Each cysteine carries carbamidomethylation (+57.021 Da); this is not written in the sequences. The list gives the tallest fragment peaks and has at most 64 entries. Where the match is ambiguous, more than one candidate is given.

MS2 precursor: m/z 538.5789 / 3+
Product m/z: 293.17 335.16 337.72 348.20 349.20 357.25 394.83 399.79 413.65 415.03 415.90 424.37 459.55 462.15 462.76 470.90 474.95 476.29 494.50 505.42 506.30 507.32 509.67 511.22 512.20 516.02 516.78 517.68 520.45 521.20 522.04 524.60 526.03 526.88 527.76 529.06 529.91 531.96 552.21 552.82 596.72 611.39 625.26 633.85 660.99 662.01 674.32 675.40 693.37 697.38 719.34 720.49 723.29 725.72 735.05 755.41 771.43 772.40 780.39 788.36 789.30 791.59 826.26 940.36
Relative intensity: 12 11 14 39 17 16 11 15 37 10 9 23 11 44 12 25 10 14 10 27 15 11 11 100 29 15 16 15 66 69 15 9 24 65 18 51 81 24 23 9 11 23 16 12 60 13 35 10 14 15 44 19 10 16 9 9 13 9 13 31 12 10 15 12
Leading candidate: APHDLYENYYSNK
P(correct): 99%
Mods: none
Share of listed intensity explained: 29%
Bond coverage: 6 of 12
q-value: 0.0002
Taxon: Ceratopteris richardii
Precursor neutral mass: 1612.715 Da
Interpreted peaks:
- y3, 348.20
- y6(2+), 394.83
- b7(2+), 413.65
- y7(2+), 459.55
- b8(2+), 470.90
- y4, 511.22
- y4 M+1, 512.20
- b9(2+), 552.21
- b10(2+), 633.85
- y5, 674.32
- y5 M+1, 675.40
- b6, 697.38
- y11(2+), 723.29
- y6, 788.36
- y6 M+1, 789.30
- b7, 826.26
- b8, 940.36

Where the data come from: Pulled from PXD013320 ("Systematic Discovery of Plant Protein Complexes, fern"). Species of origin: Ceratopteris richardii. Sample details: run type: fraction series; material: frond extract; extract: native extract, size exclusion chromatography. Protease: trypsin. Instrument used: Orbitrap Fusion. Fragments were measured at unit resolution, so match them within 0.5 m/z.